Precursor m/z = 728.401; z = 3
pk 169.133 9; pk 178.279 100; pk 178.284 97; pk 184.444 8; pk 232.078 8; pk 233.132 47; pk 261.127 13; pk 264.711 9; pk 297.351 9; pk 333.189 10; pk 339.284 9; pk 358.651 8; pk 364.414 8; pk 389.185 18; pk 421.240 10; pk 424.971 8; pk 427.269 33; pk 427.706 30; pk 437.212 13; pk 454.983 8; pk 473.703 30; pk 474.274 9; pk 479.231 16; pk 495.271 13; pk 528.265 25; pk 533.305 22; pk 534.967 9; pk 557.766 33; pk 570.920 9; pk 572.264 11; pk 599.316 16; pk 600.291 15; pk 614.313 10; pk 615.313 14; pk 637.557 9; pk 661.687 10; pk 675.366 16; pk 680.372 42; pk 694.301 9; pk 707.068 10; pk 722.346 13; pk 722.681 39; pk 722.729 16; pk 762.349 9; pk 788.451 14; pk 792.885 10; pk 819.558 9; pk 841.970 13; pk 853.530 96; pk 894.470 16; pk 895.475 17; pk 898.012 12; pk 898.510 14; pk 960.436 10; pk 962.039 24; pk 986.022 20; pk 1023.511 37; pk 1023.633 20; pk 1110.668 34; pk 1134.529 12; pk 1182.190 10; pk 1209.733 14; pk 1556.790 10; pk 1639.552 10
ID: M[Oxidation]IQIENQTVSGIPFLHIVK
Certainty: 0.90
Runners-up: -
Chemical formula: C99H163N25O28S
Matched intensity: 30%
Protein match: Putative esterase YitV (yitV, P70948)
Residues: 1-19
Organism: Bacillus subtilis
Residues the ladder does not order: M1-I2, I4-T8, G11-I12, P13-K19
Annotation: 853.530 y7+ | 427.269 y7++ | 1023.633 y9+ | 1110.668 y10+ | 1209.733 y11+ | 898.012 y16++ | 962.039 y17++ | 261.127 b2+ | 389.185 b3+ | 1556.790 b14-H2O+ | 233.132 a2+ | 707.068 prec-CH4SO+++ | 722.729 prec-NH3+++ | 495.271 internal PFLH | 898.510 y16++ isotope

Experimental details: The sample was taken from Bacillus subtilis subsp. subtilis str. 168. Sample details: strain: 168; material: cells, soluble proteome; treatment: in-cell crosslinking with DSSO; extract: crosslinked peptides enriched by cation exchange and size exclusion chromatography. Proteins were subjected to digestion with trypsin. Acquisition was done on Orbitrap Fusion Lumos.